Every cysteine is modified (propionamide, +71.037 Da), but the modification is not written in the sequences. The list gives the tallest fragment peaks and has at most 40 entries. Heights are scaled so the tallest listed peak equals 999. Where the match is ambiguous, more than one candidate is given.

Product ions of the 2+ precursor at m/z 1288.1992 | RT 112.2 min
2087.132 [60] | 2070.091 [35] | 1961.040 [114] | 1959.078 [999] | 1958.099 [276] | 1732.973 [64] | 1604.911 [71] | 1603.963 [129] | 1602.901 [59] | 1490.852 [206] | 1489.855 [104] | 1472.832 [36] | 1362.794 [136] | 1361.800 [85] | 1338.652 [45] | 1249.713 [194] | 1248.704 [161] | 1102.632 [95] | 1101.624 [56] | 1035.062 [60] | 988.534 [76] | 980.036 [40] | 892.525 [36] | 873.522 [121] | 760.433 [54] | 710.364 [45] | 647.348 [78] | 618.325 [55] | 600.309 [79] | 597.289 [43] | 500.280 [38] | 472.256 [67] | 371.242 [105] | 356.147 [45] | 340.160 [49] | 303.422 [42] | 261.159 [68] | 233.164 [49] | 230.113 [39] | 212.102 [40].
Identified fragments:
ion	m/z
y16	1958.099
y10 13C	1249.713
y10	1248.704
y11 13C	1362.794
y7	873.522
y3	371.242
y12	1489.855
y11	1361.800
b6-H2O	600.309
y5	647.348
y8	988.534
b2	261.159
b5-H2O	472.256
y17-NH3 2+	1035.062
y13	1602.901
y9	1101.624
b6	618.325
y6	760.433
a2	233.164
int. PEE	356.147
int. PEEIQ	597.289
int. AGT-H2O	212.102
int. AGT	230.113
y4	500.280
y12-NH3	1472.832
Top hit: FLAGTQPEEIQIFLDLLFEPVR (high, 99%)
Chemical formula: C122H187N27O34 | From protein: Small subunit processome component 20 homolog (UTP20, O75691) | Protein's organism: Homo sapiens

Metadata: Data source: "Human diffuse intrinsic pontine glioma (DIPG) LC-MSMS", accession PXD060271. Species sampled: Homo sapiens. Proteolysis was carried out with trypsin. Fragment spectra were generated by HCD and measured on Q Exactive HF.